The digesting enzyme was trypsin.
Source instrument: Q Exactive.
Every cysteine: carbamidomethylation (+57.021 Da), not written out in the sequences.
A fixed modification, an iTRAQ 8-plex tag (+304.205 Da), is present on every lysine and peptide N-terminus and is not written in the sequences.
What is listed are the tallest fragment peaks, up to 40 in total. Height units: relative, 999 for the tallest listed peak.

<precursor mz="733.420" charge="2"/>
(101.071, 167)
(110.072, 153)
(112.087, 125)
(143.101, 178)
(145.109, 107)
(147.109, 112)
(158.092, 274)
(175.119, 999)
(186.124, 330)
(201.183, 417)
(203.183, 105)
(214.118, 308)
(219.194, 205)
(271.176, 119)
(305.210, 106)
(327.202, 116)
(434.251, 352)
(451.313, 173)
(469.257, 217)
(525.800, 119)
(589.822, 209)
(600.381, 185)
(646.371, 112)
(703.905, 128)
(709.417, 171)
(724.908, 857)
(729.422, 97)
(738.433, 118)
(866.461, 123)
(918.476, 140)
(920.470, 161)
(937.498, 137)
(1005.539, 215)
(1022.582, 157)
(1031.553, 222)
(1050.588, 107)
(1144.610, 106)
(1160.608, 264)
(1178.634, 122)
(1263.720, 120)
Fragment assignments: {"y1": 175.119, "y5": 600.381, "y6": 729.422, "y8": 1005.539, "b4": 866.461, "b5": 937.498, "b5^2": 469.257, "b6": 1050.588, "b6^2": 525.800, "b7": 1178.634, "b7^2": 589.822, "b8^2": 646.371, "y1-17": 158.092, "y2-17": 271.176, "b5-17": 920.470, "a3": 709.417, "p-17^2": 724.908, "immonium Q": 101.071, "immonium R-17": 112.087, "intact tag": 305.210}
Best candidate: RFEEAIQLR, probability 99%
Calculated mass: 1464.8356 Da
Intensity explained: 55%
Observed mass: 1464.825 Da
Order not fixed by the main ion series: F2-E3